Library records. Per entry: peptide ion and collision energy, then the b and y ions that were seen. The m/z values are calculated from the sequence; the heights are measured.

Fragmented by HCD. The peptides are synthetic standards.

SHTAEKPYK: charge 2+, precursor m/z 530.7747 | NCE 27
147.113: 16 "y1"
225.098: 100 "b2"
310.176: 9 "y2"
326.146: 18 "b3"
407.229: 22 "y3"
487.259: 21 "y8(2+)"
535.324: 11 "y4"
735.404: 24 "y6"
836.451: 81 "y7"

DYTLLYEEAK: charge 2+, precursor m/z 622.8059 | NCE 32
147.113: 32 "y1"
218.150: 23 "y2"
279.098: 52 "b2"
347.193: 25 "y3"
380.145: 47 "b3"
476.235: 32 "y4"
493.229: 4 "b4"
639.298: 80 "y5"
752.383: 100 "y6"
865.467: 48 "y7"
966.514: 60 "y8"

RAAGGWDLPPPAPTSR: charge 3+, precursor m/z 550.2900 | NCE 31
175.119: 4 "y1"
207.116: 2 "b5(2+)"
230.629: 1 "y4(2+)"
266.148: 1 "y5(2+)"
299.183: 1 "b3"
300.156: 3 "b6(2+)"
314.674: 7 "y6(2+)"
356.204: 1 "b4"
357.670: 4 "b7(2+)"
363.199: 45 "y3"
363.201: 45 "y7(2+)"
411.727: 53 "y8(2+)"
413.226: 3 "b5"
414.212: 2 "b8(2+)"
460.251: 6 "y4"
462.738: 2 "b9(2+)"
511.264: 1 "b10(2+)"
531.289: 3 "y5"
559.791: 3 "b11(2+)"
595.309: 1 "b12(2+)"
599.305: 3 "b6"
628.341: 39 "y6"
647.333: 1 "y12(2+)"
711.362: 2 "y14(2+)"
714.332: 100 "b7"
725.394: 59 "y7"
737.875: 1 "b15(2+)"
746.881: 1 "y15(2+)"
822.447: 30 "y8"
827.416: 51 "b8"
924.469: 2 "b9"
1118.574: 1 "b11"

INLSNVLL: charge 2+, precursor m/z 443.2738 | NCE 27
132.102: 80 "y1"
228.134: 21 "b2"
245.186: 36 "y2"
341.218: 11 "b3"
542.293: 36 "b5"
641.362: 100 "b6"

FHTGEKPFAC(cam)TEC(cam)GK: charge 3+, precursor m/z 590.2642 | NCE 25
147.113: 3 "y1"
204.134: 4 "y2"
285.135: 69 "b2"
364.165: 7 "y3"
377.647: 1 "y6(2+)"
386.182: 8 "b3"
399.201: 1 "b7(2+)"
413.165: 1 "y7(2+)"
472.735: 2 "b8(2+)"
493.208: 2 "y4"
508.253: 2 "b9(2+)"
535.226: 22 "y9(2+)"
572.246: 4 "b5"
588.269: 1 "b10(2+)"
594.255: 5 "y5"
599.273: 6 "y10(2+)"
638.793: 1 "b11(2+)"
663.794: 1 "y11(2+)"
692.305: 17 "y12(2+)"
700.341: 3 "b6"
703.314: 1 "b12(2+)"
742.829: 100 "y13(2+)"
754.286: 7 "y6"
811.359: 2 "y14(2+)"
811.840: 3 "b14(2+)"
825.323: 8 "y7"
944.462: 1 "b8"
972.391: 3 "y8"
1069.444: 15 "y9"

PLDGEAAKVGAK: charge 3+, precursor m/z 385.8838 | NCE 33
147.113: 51 "y1"
187.624: 1 "y4(2+)"
211.144: 28 "b2"
218.150: 19 "y2"
251.671: 7 "y5(2+)"
275.171: 76 "y3"
287.190: 8 "y6(2+)"
322.708: 24 "y7(2+)"
326.171: 39 "b3"
374.240: 100 "y4"
383.193: 22 "b4"
387.229: 6 "y8(2+)"
415.740: 34 "y9(2+)"
469.751: 1 "b10(2+)"
473.254: 42 "y10(2+)"
502.335: 52 "y5"
512.235: 34 "b5"
529.796: 14 "y11(2+)"
573.372: 66 "y6"
583.272: 18 "b6"
644.409: 83 "y7"
654.309: 10 "b7"
773.452: 11 "y8"
782.404: 2 "b8"
830.473: 39 "y9"
945.500: 30 "y10"

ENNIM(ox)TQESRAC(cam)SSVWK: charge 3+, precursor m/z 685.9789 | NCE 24
147.113: 7 "y1"
244.093: 10 "b2"
333.192: 4 "y2"
358.136: 8 "b3"
471.220: 4 "b4"
497.250: 3 "y8(2+)"
540.766: 11 "y9(2+)"
605.288: 22 "y10(2+)"
606.325: 2 "y5"
618.255: 2 "b5"
669.317: 18 "y11(2+)"
719.841: 56 "y12(2+)"
766.355: 3 "y6"
793.359: 100 "y13(2+)"
849.901: 17 "y14(2+)"
906.922: 21 "y15(2+)"
1080.526: 2 "y9"

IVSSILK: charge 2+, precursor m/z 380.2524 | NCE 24
147.113: 4 "y1"
213.160: 18 "b2"
260.197: 9 "y2"
274.176: 1 "y5(2+)"
300.192: 1 "b3"
323.710: 1 "y6(2+)"
373.281: 2 "y3"
387.224: 1 "b4"
460.313: 3 "y4"
500.308: 1 "b5"
547.345: 100 "y5"
613.392: 1 "b6"
646.413: 41 "y6"

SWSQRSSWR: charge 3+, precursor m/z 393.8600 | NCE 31
175.119: 10 "y1"
274.119: 5 "b2"
346.185: 2 "y5(2+)"
361.198: 1 "y2"
410.215: 4 "y6(2+)"
448.230: 2 "y3"
453.731: 100 "y7(2+)"
535.262: 9 "y4"
546.770: 16 "y8(2+)"
732.342: 4 "b6"

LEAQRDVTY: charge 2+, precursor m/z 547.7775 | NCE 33
182.081: 36 "y1"
243.134: 37 "b2"
283.129: 28 "y2"
314.171: 3 "b3"
327.166: 1 "y5(2+)"
357.182: 6 "b6(2+)"
406.717: 2 "b7(2+)"
426.714: 1 "y7(2+)"
442.230: 1 "b4"
457.241: 1 "b8(2+)"
598.331: 3 "b5"
653.325: 14 "y5"
713.358: 33 "b6"
781.384: 13 "y6"
812.426: 28 "b7"
852.421: 100 "y7"
913.474: 19 "b8"
981.464: 30 "y8"

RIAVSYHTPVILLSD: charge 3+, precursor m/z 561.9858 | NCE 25
134.045: 34 "y1"
221.077: 35 "y2"
334.161: 8 "y3"
414.230: 2 "b7(2+)"
464.754: 6 "b8(2+)"
562.814: 22 "b10(2+)"
619.356: 54 "b11(2+)"
675.898: 100 "b12(2+)"
732.440: 21 "b13(2+)"
775.956: 8 "b14(2+)"
928.500: 4 "b8"